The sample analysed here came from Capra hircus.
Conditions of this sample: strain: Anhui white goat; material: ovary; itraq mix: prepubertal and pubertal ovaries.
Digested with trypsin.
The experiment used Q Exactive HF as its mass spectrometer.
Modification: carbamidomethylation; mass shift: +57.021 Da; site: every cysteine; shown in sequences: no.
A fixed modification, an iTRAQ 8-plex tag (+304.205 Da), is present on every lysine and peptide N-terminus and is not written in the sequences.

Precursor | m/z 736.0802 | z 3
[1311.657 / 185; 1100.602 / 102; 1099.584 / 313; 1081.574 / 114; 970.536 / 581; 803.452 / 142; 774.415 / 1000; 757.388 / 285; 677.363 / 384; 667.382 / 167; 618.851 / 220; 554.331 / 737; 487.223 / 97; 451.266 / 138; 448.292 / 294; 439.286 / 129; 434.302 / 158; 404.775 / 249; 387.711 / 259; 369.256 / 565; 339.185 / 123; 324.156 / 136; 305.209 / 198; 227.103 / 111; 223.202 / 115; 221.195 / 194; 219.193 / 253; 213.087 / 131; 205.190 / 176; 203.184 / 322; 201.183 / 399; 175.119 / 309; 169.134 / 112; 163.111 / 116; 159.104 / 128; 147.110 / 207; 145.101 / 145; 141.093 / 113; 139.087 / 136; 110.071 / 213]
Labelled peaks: 175.119 y1, 213.087 int(PD), 227.103 int(EP), 324.156 int(PPE), 339.185 y5(2+), 369.256 b1(2+), 387.711 y6(2+), 404.775 b2(2+), 439.286 b3-H2O(2+), 448.292 b3(2+), 451.266 y3, 554.331 b5(2+), 618.851 b6(2+), 667.382 b7(2+), 677.363 y5, 757.388 y6-NH3, 774.415 y6, 970.536 y8, 1081.574 y9-H2O, 1099.584 y9, 1311.657 y11
Putative peptide: KASPDEPVPPEYLR (confidence 99%)
Calculated monoisotopic mass: 2205.2255 Da
Mass error: -3.0 ppm
Explained intensity: 66%
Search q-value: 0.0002
Measured neutral mass: 2205.219 Da
Residues whose order the peaks leave open: P4-D5, P10-E11, Y12-L13